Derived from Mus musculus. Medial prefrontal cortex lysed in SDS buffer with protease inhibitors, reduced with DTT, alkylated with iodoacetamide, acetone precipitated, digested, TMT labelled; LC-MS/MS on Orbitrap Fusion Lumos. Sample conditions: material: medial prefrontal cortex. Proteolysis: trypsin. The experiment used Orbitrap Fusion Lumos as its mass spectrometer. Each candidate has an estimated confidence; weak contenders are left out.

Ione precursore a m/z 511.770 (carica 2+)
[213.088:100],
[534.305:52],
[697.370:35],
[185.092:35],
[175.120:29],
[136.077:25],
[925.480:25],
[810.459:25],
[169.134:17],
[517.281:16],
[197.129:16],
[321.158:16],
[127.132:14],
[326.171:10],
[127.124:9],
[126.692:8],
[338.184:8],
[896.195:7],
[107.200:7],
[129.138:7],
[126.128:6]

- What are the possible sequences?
  1) PDIYPVYR	99%

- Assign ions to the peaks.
  175.120: y1; 338.184: y2; 534.305: y4; 697.370: y5; 810.459: y6; 925.480: y7; 213.088: b2; 326.171: b3; 321.158: y2-NH3; 517.281: y4-NH3; 185.092: a2; 169.134: int. PV-CO; 197.129: int. PV; 136.077: Imm-Y